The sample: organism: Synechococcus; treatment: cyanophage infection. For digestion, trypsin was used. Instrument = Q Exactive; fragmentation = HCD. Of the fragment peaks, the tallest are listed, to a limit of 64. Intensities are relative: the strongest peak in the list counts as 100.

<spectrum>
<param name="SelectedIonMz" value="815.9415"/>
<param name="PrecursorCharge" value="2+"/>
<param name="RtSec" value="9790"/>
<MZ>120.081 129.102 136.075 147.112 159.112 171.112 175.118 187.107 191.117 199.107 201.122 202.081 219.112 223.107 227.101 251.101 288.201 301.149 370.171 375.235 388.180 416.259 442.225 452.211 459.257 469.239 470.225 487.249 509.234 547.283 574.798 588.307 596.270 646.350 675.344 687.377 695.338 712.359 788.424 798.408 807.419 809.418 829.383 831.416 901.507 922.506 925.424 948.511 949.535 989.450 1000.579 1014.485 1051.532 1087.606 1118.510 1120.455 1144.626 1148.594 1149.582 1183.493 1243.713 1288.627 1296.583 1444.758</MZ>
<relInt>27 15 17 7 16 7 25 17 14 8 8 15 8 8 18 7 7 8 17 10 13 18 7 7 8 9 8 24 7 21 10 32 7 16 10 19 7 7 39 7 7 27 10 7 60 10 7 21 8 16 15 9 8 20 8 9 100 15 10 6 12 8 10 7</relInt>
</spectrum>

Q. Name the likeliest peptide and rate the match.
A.
  SVSNVGSVLTVGDGIAR	99%

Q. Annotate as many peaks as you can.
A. {"1144.63": "y12", "901.51": "y9", "788.42": "y8", "588.31": "y6", "175.12": "y1", "487.25": "b5", "1087.61": "y11", "687.38": "y7", "416.26": "y4", "370.17": "b4-H2O", "187.11": "b2", "159.11": "a2", "202.08": "SN internal", "1000.58": "y10", "388.18": "b4", "469.24": "b5-H2O", "459.26": "a5", "470.23": "b5-NH3", "301.15": "VSN internal", "201.12": "TV internal", "1444.76": "y15", "712.36": "b8-H2O", "807.42": "prec-NH3++", "171.11": "GI internal"}